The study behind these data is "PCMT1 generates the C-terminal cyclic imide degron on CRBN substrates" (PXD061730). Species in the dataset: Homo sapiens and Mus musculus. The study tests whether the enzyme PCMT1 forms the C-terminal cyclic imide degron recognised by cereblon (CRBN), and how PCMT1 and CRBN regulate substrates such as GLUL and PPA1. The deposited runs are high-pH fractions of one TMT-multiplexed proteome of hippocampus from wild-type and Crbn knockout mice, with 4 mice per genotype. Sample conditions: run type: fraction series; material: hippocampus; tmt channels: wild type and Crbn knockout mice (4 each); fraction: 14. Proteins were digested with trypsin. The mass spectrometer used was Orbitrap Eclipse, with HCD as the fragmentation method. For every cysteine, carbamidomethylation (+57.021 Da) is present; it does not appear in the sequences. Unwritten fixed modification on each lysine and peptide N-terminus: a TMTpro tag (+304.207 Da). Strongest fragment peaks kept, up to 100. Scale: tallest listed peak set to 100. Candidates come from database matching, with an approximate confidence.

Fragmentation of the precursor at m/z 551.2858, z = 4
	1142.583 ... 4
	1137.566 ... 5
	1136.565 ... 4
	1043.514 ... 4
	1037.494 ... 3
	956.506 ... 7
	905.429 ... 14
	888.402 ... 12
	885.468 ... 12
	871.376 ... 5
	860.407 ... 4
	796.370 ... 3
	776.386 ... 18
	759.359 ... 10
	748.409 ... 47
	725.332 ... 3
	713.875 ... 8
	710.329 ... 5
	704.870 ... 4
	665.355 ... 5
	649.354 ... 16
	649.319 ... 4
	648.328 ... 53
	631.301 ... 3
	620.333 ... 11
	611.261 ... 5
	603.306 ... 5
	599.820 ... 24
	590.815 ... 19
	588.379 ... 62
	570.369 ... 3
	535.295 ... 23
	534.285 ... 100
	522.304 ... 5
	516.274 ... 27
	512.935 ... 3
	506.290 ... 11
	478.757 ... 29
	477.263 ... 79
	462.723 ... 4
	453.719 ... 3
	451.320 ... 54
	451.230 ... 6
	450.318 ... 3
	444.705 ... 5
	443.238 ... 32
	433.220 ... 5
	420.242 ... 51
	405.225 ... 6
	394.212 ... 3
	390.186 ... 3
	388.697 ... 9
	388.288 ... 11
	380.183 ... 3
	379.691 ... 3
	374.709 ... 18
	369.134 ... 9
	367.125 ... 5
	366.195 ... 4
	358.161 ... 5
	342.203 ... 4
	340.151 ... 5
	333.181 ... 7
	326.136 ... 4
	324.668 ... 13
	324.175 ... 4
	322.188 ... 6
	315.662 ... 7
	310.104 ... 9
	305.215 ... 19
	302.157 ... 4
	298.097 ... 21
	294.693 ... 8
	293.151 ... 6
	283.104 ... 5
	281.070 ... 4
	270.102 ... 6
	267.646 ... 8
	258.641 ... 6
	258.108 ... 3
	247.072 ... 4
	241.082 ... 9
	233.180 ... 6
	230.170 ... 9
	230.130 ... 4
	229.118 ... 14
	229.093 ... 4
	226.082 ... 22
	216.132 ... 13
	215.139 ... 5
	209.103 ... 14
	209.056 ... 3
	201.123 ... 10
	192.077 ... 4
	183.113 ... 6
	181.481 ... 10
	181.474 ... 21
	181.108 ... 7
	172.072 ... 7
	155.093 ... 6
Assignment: N[Deamidated]GGNQEVEIAHCHK, probability 99%
Modifications: deamidation on N1 | Formula: C80[13C]14H150N24[15N]4O30S | Monoisotopic mass: 2201.1144 Da | Precursor mass error: -0.2 ppm | Cleavages seen: 13 of 13 | Protein match: cAMP-dependent protein kinase type II-alpha regulatory subunit (Prkar2a, P12367) | Protein positions: 316-329 | Protein's organism: Mus musculus | Order taken from the database: none
Annotation: 172.072 is internal GN; 181.108 is internal AH-CO; 201.123 is internal EV-CO; 209.103 is internal AH; 229.093 is internal GGN; 229.118 is internal EV; 258.108 is internal QE; 270.102 is internal HC-CO; 294.693 is y2²⁺; 298.097 is internal HC; 305.215 is tag ion; 322.188 is internal IAH; 340.151 is internal EVE-H2O; 342.203 is internal VEI; 358.161 is internal EVE; 366.195 is y3-NH3²⁺; 369.134 is internal AHC; 374.709 is y3²⁺; 420.242 is b1; 443.238 is y4²⁺; 451.230 is internal EIAH; 451.320 is y1; 477.263 is b2; 478.757 is y5²⁺; 506.290 is a3; 516.274 is b3-H2O; 534.285 is b3; 535.295 is y6²⁺; 570.369 is y2-H2O; 588.379 is y2; 590.815 is y7-H2O²⁺; 599.820 is y7²⁺; 620.333 is a4; 631.301 is b4-NH3; 648.328 is b4; 649.354 is y8²⁺; 704.870 is y9-H2O²⁺; 713.875 is y9²⁺; 748.409 is y3; 759.359 is b5-NH3; 776.386 is b5; 885.468 is y4; 888.402 is b6-NH3; 905.429 is b6; 956.506 is y5